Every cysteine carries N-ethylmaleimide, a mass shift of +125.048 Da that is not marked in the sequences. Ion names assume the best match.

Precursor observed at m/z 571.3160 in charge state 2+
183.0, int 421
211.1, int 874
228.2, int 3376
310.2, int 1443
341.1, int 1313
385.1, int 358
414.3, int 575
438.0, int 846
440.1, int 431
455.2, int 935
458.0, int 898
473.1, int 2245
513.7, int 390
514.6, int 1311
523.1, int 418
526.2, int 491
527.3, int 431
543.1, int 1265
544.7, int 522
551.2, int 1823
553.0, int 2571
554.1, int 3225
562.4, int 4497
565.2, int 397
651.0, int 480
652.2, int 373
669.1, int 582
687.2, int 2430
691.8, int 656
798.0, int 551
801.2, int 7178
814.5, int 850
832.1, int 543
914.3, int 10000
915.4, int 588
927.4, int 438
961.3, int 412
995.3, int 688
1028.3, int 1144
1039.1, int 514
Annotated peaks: 310.2 y2 +YK; 473.1 y3 +Y; 687.2 y5 +LT; 801.2 y6 +N; 914.3 y7 +I; 458.0 y7++; 1028.3 y8 +N; 514.6 y8++; 228.2 b2 +LN; 341.1 b3 +I; 832.1 b7; 995.3 b8 +Y; 211.1 b2-NH3; 438.0 b4-NH3; 551.2 b5-NH3; 455.2 b4 or y3-H2O; 562.4 precursor-H2O++; 915.4 y7 isotope
Proposed peptide: LNINLTYYK
Confidence: confident
Modifications: none; Error: -0.4 ppm; Bond coverage: 7 of 8; Observed mass: 1140.617 Da; Residues whose order the peaks leave open: L5-T6

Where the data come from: Digestion enzyme: trypsin. Precursors were fragmented using CID; instrument: Orbitrap Fusion Lumos. The fragment scans are low resolution (about ±0.5 m/z).